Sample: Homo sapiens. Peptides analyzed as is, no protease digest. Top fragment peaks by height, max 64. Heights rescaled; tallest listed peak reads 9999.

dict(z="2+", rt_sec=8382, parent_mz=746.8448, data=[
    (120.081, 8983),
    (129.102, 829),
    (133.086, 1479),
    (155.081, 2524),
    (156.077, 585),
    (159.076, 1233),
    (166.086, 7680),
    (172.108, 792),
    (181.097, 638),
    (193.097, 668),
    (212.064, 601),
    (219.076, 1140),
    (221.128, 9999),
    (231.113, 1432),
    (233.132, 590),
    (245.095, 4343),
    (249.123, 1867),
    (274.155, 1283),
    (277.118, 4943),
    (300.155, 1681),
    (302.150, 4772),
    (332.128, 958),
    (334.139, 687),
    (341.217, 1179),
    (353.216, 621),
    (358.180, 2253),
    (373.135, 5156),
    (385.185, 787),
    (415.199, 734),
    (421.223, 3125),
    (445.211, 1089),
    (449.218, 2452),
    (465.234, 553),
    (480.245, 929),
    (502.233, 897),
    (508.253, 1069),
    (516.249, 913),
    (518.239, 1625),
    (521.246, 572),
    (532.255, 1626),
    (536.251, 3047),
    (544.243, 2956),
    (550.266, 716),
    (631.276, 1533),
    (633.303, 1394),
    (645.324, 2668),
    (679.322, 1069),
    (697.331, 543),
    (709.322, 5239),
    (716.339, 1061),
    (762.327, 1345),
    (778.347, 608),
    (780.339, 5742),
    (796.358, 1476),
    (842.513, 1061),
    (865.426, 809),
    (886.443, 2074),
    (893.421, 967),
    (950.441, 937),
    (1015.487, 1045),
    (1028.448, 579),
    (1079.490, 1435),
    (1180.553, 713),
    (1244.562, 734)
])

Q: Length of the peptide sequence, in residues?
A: Peptide length = 13 residues.

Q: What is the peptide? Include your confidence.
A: TFPGFFSPM[Oxidation]LGEF
Confidence: confident

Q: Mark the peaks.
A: imm F at 120.081, int. PG at 155.081, y1 at 166.086, a2 at 221.128, b2-H2O at 231.113, int. PM[Oxidation] at 245.095, b2 at 249.123, y2-H2O at 277.118, int. LGE at 300.155, int. FPG at 302.150, int. SPM[Oxidation] at 332.128, y3-H2O at 334.139, int. PM[Oxidation]L at 358.180, b4-H2O at 385.185, int. PM[Oxidation]LG at 415.199, int. SPM[Oxidation]L at 445.211, int. FPGF at 449.218, y4 at 465.234, b5-H2O at 532.255, int. PGFFS at 536.251, int. PM[Oxidation]LGE at 544.243, b5 at 550.266, int. PGFFSP at 633.303, y6-CH4SO at 645.324, b6-H2O at 679.322, b6 at 697.331, y6 at 709.322, y7-H2O at 778.347, y7 at 796.358, b9 at 1028.448, b11-H2O at 1180.553, y11 at 1244.562